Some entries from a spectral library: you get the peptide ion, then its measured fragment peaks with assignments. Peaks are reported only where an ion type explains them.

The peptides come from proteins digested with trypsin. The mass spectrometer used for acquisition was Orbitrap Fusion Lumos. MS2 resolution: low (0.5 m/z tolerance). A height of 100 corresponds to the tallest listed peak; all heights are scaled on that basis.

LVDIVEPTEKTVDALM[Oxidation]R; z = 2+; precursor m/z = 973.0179
- 1276.6[21.4] <y11>
- 964.0[18.5] <precursor-H2O++>
- 949.5[9.7] <y8>
- 821.4[11.3] <y7>
- 809.5[11.8] <y14++>
- 703.4[11.8] <y6-NH3 or y12++>
- 669.4[8.1] <b6>
- 638.9[19.3] <y11++>
- 621.4[8.6] <y5>
- 540.3[12.2] <b5>
- 512.3[7.8] <a5>
- 506.4[21.4] <y4>
- 441.2[49.7] <b4>
- 413.4[36.8] <a4>
- 328.2[100.0] <b3>
- 300.2[7.7] <a3>
- 213.3[30.8] <b2>
- 185.1[20.6] <a2>
- 175.2[24.0] <y1>
Estimated probability: 99%